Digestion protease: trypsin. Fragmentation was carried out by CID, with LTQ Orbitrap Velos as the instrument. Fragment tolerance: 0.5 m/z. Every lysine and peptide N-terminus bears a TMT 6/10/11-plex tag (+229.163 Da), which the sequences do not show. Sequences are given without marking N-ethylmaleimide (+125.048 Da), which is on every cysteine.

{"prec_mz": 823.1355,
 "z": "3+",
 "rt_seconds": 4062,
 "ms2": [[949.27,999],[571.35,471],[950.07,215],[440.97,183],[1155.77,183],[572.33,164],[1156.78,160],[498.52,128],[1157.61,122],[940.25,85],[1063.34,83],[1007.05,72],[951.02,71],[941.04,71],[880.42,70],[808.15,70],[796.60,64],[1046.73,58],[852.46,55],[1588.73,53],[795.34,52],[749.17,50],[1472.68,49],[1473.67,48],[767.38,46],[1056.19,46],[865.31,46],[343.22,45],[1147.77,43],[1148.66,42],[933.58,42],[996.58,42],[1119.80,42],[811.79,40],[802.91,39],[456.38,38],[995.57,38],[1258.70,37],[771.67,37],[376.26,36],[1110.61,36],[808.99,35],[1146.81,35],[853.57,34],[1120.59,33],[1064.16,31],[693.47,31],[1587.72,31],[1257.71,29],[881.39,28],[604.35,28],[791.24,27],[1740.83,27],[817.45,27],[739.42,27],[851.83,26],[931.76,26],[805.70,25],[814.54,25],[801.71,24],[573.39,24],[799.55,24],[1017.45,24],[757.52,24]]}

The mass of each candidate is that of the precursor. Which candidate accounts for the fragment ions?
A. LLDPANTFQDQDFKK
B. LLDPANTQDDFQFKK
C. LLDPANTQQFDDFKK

C
Matched b and y ion counts: 18 for A, 17 for B and 21 for C.

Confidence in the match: almost certain, 99%
Ion assignments: 343.22 = b(1) | 376.26 = y(1) | 440.97 = y(3)++ | 456.38 = b(2) | 498.52 = y(4)++ | 571.35 = b(3) | 572.33 = b(3) iso1 | 693.47 = y(7)++ | 739.42 = b(5) | 757.52 = y(8)++ | 808.15 = y(9)++ | 880.42 = y(3) | 881.39 = y(3) iso1 | 940.25 = y(12)-H2O++ | 949.27 = y(12)++ | 995.57 = y(4) | 1046.73 = b(14)++ | 1063.34 = y(14)++ | 1110.61 = y(5) | 1257.71 = y(6) | 1472.68 = b(11) | 1473.67 = b(11) iso1 | 1587.72 = b(12)